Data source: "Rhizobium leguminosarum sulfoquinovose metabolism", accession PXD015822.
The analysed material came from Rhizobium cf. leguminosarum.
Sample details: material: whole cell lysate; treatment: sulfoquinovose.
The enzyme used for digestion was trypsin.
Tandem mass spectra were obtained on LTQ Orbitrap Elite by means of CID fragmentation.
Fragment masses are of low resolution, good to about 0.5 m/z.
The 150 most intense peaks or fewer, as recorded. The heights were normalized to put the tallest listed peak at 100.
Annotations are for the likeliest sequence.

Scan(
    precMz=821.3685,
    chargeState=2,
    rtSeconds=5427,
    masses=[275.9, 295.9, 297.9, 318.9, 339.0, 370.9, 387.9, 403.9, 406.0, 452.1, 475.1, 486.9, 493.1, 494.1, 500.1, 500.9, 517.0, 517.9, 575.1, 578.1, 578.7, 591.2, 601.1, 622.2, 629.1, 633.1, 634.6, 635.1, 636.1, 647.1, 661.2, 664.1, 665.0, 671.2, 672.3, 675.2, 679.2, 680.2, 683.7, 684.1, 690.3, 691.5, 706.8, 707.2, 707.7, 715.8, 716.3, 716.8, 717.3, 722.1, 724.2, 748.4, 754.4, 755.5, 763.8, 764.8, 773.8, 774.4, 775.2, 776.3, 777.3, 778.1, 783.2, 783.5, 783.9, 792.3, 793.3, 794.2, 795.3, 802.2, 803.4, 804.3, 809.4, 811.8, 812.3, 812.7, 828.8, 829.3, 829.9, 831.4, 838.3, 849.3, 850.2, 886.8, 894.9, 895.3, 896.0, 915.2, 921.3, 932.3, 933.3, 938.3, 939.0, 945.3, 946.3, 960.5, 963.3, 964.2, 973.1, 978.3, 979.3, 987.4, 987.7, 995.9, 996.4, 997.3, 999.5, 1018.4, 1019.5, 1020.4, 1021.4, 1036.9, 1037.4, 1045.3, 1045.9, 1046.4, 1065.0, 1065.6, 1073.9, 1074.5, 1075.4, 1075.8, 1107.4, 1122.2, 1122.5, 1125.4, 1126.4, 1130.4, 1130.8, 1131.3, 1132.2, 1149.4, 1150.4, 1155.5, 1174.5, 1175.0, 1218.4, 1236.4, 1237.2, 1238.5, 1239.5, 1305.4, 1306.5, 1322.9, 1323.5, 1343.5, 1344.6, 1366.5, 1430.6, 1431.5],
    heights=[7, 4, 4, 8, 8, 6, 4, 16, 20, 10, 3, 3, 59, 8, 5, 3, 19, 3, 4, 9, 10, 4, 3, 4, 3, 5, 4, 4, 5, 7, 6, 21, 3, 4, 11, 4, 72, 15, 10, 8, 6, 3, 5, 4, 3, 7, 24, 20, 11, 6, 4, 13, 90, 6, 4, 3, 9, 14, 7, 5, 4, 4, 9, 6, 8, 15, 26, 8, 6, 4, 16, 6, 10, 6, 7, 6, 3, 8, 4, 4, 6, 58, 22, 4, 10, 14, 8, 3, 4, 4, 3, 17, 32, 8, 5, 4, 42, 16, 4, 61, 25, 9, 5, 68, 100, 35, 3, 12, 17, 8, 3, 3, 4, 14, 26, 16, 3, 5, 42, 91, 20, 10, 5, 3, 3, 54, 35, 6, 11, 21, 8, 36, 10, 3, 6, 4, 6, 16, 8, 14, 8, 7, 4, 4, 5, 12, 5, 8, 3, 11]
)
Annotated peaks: 406.0 (y4) | 493.1 (y5) | 679.2 (y6) | 792.3 (y7) | 849.3 (y8) | 978.3 (y9) | 1125.4 (y10) | 1238.5 (y11) | 1366.5 (y12) | 683.7 (y12^2) | 275.9 (b2) | 403.9 (b3) | 517.0 (b4) | 664.1 (b5) | 793.3 (b6) | 963.3 (b8) | 1149.4 (b9) | 1236.4 (b10) | 1323.5 (b11) | 475.1 (y5-H2O) | 661.2 (y6-H2O) | 1107.4 (y10-H2O) | 500.1 (b4-NH3) | 647.1 (b5-NH3) | 945.3 (b8-H2O) | 1131.3 (b9-H2O) | 1218.4 (b10-H2O) | 1305.4 (b11-H2O) | 636.1 (a5) | 494.1 (y5+i) | 517.9 (b4+i) | 665.0 (b5+i) | 680.2 (y6+i) | 794.2 (b6+i) | 964.2 (b8+i) | 979.3 (y9+i) | 1126.4 (y10+i) | 1132.2 (b9-H2O+i) | 1150.4 (b9+i) | 1237.2 (b10+i) | 1239.5 (y11+i)
Hits:
#1 DC[Carbamidomethyl]QLFEGLWSSGSR: very high, 99%
Modified residues: carbamidomethylation on C2
Theoretical neutral mass: 1640.7253 Da
Mass error: -1.7 ppm
Explained intensity: 39%
Bonds covered: 10 of 13
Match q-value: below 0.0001
Stretches of unproven order: D1-C2, G12-R14